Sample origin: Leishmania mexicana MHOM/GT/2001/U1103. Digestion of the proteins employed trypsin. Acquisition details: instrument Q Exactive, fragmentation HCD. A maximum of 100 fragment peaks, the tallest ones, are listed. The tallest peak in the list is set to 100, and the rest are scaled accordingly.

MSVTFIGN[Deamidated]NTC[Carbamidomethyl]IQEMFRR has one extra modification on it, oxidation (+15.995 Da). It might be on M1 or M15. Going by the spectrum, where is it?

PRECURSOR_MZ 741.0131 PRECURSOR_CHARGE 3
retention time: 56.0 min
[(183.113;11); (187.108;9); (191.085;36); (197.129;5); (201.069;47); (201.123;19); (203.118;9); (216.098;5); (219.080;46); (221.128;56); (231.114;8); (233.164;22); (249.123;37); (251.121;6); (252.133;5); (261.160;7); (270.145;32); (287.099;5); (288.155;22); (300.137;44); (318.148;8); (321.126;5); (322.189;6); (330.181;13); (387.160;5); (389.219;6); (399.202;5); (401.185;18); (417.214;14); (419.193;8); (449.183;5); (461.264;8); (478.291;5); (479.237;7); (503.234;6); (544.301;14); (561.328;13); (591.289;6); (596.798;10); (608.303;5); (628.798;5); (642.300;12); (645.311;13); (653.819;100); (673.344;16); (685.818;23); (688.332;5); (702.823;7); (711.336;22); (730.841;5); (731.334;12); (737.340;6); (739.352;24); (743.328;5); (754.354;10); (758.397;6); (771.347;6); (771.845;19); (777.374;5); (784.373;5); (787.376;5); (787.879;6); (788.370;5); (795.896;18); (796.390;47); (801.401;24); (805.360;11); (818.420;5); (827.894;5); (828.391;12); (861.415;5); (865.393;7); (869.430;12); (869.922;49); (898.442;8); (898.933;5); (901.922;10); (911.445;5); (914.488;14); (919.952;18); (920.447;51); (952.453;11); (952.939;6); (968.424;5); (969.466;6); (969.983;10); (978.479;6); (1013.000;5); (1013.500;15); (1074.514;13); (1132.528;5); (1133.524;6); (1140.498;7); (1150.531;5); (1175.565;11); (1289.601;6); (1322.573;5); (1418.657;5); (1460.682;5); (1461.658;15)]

So it is M15: MSVTFIGN[Deamidated]NTC[Carbamidomethyl]IQEM[Oxidation]FRR. The ion evidence from b2 at 219.080, y10++ at 685.818 and y12++ at 771.845 matches a modified M15 and not a modification on M1.

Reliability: 95%
Identified fragments: a2 = 191.085, b2-H2O = 201.069, b2 = 219.080, internal SVT-H2O = 270.145, internal GN[Deamidated]N = 287.099, internal SVT = 288.155, b3-H2O = 300.137, b3 = 318.148, b4-H2O = 401.185, b4 = 419.193, y3-NH3 = 461.264, y3 = 478.291, y4-CH4SO = 561.328, y9-CH4SO++ = 596.798, y4-NH3 = 608.303, y9++ = 628.798, y10-CH4SO++ = 653.819, y10++ = 685.818, y11-CH4SO++ = 711.336, y5-NH3 = 737.340, y11++ = 743.328, y5 = 754.354, y12++ = 771.845, y13-CH4SO++ = 796.390, y13++ = 828.391, y6-NH3 = 865.393, y14-CH4SO++ = 869.922, y14++ = 901.922, y15-CH4SO++ = 920.447, y15++ = 952.453, y7-NH3 = 978.479, b12-NH3 = 1322.573